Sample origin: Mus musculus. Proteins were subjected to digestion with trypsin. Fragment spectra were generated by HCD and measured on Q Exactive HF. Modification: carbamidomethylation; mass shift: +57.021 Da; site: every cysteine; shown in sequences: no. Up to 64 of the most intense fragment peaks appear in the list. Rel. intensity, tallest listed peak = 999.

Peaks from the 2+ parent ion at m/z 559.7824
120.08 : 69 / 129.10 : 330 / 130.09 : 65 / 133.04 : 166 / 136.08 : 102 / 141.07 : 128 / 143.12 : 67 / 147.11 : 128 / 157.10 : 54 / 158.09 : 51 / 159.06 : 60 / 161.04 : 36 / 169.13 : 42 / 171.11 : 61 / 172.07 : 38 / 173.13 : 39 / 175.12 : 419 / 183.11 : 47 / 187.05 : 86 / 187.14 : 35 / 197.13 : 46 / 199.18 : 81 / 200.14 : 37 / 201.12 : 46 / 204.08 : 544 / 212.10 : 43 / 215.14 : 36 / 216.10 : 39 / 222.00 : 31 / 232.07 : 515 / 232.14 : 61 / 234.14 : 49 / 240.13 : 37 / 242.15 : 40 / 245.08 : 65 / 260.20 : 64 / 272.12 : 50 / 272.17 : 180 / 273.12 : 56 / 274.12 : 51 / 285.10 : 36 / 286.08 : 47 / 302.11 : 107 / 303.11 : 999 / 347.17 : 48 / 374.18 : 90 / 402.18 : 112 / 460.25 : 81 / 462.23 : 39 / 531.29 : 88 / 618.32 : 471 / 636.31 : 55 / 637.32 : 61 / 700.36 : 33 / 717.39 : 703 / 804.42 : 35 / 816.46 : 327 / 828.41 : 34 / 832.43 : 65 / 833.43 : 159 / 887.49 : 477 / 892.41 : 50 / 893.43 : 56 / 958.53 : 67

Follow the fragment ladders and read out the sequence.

The precursor m/z of 559.7824 at charge 2+ translates to a neutral mass of 1117.550 Da.

y-ion series, C-terminus onward, starting at 19.018 (water plus a proton):
y1 175.12: +156.10 = R
y(n) 460.25: +285.13 = a gap consistent with E + R, or V + W
y(n) 531.29: +71.04 = A
y(n) 618.32: +87.03 = S
y(n) 717.39: +99.07 = V
y(n) 816.46: +99.07 = V
y(n) 887.49: +71.03 = A
y(n) 958.53: +71.04 = A
Remainder from the last y ion to MH+: 160.03 = C(+57.02)

b series read N-terminus first; origin at a proton (1.007):
b2 232.07: +231.06 = a gap consistent with A + C(+57.02)
b3 303.11: +71.04 = A
b4 402.18: +99.07 = V

Reading, N- to C-terminus: CAAVVSA[285.13]R (unresolved stretches are given as masses).

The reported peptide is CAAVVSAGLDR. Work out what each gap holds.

285.13 Da is GLD, whose residues add up to 285.132.
The peptide's calculated mass is 1117.555 Da.

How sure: 0.99
Fragment annotation: 133.04 (a1+) | 143.12 (int(AV-CO)) | 158.09 (y1-NH3+) | 171.11 (int(AV)) | 175.12 (y1+) | 204.08 (a2+) | 216.10 (int(SAG)) | 232.07 (b2+) | 242.15 (int(AAV)) | 273.12 (y2-NH3+) | 285.10 (b3-H2O+) | 303.11 (b3+) | 374.18 (a4+) | 402.18 (b4+) | 460.25 (y4+) | 531.29 (y5+) | 618.32 (y6+) | 700.36 (y7-NH3+) | 717.39 (y7+) | 816.46 (y8+) | 887.49 (y9+) | 958.53 (y10+)